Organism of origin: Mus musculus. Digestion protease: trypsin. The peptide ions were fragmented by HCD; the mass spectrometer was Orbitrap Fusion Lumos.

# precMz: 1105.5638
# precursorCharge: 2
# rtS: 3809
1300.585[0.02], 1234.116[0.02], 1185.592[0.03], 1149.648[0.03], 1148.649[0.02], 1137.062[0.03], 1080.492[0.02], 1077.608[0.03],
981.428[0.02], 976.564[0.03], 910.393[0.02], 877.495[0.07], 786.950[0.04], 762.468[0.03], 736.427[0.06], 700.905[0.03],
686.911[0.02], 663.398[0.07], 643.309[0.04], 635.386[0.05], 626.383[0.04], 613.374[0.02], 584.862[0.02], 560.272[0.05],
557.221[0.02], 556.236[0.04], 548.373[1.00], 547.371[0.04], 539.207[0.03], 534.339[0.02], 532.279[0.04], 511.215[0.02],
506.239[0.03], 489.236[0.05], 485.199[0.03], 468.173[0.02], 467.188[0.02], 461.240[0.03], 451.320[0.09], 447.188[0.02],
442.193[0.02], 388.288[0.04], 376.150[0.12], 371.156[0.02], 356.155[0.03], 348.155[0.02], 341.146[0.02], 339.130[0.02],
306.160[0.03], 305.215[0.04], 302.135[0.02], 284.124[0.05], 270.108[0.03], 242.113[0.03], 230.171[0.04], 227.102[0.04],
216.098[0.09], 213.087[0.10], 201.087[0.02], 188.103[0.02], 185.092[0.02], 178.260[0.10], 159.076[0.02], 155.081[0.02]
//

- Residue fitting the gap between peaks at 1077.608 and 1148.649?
  Gap of 71.041 observed, consistent with residue mass 71.037 for alanine (A).

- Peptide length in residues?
  The peptide has 18 residues.

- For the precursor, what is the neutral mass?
  Take the m/z, subtract 1.00728, multiply what remains by 2, and you get 2209.113 Da.

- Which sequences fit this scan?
  NTGTEAPDYLATVDVDPK(+304.21) [confident]

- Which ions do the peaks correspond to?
  y2 548.373
PDY internal 376.150
PD internal 213.087
b2 216.098
y1 451.320
y3 663.398
y5 877.495
APD internal 284.124
PDYL internal 489.236
PDYLA internal 560.272
b6-18 556.236
cleaved tag 305.215
b5-18 485.199
y7 1077.608
y6 976.564
y4 762.468
y8 isotope 1149.648
b4-18 356.155
y8 1148.649
TG internal 159.076
b6-17 557.221
APDY internal 447.188
EA internal 201.087
a2 188.103
TEA internal 302.135
PD-28 internal 185.092

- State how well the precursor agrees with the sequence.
  m/z calculated: 1105.5610. Resulting error: +2.5 ppm.